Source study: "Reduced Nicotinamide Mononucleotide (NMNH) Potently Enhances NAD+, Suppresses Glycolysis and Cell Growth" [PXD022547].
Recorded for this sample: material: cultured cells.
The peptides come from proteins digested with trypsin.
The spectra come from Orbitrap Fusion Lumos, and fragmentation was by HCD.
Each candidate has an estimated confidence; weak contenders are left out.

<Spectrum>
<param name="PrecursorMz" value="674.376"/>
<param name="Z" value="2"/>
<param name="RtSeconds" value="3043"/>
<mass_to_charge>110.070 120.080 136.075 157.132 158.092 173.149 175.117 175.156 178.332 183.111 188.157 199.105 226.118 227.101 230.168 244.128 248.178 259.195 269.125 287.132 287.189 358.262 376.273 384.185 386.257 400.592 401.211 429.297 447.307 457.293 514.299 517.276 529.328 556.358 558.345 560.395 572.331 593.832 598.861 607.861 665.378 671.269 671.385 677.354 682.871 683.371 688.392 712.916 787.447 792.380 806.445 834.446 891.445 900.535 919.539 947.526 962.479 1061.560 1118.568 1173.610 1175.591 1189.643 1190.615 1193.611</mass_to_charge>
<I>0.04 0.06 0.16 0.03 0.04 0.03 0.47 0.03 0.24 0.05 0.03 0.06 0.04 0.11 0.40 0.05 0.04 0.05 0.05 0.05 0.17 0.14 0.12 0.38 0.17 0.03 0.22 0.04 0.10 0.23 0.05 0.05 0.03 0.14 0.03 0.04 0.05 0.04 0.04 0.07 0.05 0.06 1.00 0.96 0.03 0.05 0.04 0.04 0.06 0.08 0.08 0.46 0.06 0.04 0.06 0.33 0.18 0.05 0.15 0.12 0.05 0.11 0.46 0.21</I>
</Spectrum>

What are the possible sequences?
(+229.16)-GVAVDYLPER - 0.99

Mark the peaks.
671.385 = b5; 677.354 = y5; 175.117 = y1; 834.446 = b6; 230.168 = intact tag; 384.185 = y3-NH3; 947.526 = b7; 457.293 = b3; 401.211 = y3; 962.479 = y8; 386.257 = b2; 287.189 = b1; 136.075 = imm(Y); 556.358 = b4; 358.262 = a2; 1173.610 = b9; 227.101 = internal PE; 792.380 = y6; 891.445 = y7; 199.105 = internal PE-CO; 919.539 = a7; 514.299 = y4; 1061.560 = y9; 259.195 = a1; 287.132 = y2-NH3; 158.092 = y1-NH3; 429.297 = a3

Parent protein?
Prolyl 4-hydroxylase subunit alpha-1 (P4HA1, P13674), residues 277 to 286.

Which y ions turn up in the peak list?
y1, y3, y4, y5, y6, y7, y8 and y9.

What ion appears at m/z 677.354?
At m/z 677.354: y5, corresponding to the last 5 residues (YLPER), charge 1+.